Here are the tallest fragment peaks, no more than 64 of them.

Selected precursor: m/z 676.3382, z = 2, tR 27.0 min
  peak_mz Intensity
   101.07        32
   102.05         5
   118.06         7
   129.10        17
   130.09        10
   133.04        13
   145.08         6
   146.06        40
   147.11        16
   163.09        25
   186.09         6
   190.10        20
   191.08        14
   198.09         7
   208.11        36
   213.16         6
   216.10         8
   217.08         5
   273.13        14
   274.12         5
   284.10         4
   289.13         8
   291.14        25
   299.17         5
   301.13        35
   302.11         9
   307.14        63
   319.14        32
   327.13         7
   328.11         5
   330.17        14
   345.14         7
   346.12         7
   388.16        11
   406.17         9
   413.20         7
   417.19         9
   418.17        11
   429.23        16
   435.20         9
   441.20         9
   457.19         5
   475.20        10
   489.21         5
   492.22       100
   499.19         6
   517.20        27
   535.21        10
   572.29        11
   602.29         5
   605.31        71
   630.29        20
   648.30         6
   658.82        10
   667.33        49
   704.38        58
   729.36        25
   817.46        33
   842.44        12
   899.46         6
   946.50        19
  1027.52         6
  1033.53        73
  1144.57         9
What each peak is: 147.11 [y1 +K] | 307.14 [y2 +C(+57.02)] | 435.20 [y3 +Q] | 492.22 [y4 +G] | 605.31 [y5 +I] | 704.38 [y6 +V] | 817.46 [y7 +I] | 946.50 [y8 +E] | 1033.53 [y9 +S] | 319.14 [b2 +W(+3.99)Q] | 406.17 [b3 +S] | 535.21 [b4 +E] | 648.30 [b5 +I] | 129.10 [y1-H2O] | 130.09 [y1-NH3] | 289.13 [y2-H2O] | 417.19 [y3-H2O] | 418.17 [y3-NH3] | 475.20 [y4-NH3] | 1144.57 [y10-NH3] | 572.29 [y10-H2O++] | 301.13 [b2-H2O] | 302.11 [b2-NH3] | 388.16 [b3-H2O] | 517.20 [b4-H2O] | 630.29 [b5-H2O] | 729.36 [b6-H2O] | 842.44 [b7-H2O] | 899.46 [b8-H2O] | 1027.52 [b9-H2O] | 163.09 [a1] | 291.14 [a2] | 667.33 [precursor-H2O++] | 186.09 [GQ internal] | 198.09 [QS-H2O internal] | 213.16 [IV internal] | 216.10 [QS internal] | 217.08 [SE internal] | 299.17 [IGQ internal] | 327.13 [QSE-H2O internal] | 330.17 [SEI internal] | 345.14 [QSE internal] | 346.12 [GQC(+57.02) internal] | 429.23 [SEIV internal] | 101.07 [imm. Q] | 102.05 [imm. E] | 133.04 [imm. C(cam)]
Possible sequences:
1) W(+3.99)QSEIVIGQC(+57.02)K | uncertain, 45%
2) QW(+3.99)SEIVIGQC(+57.02)K | uncertain, 45%
Measured neutral mass: 1350.662 Da

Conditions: The sample was sourced from Mus musculus. Aged female mice were fed a high-fat diet with angiotensin II infusion to model HFpEF, then treated with semaglutide, vehicle or pair feeding, and compared with chow controls. Left ventricle and plasma proteomes were measured. Sample details: material: blood plasma. Enzymatic digestion was performed using trypsin. The data were collected using HCD fragmentation.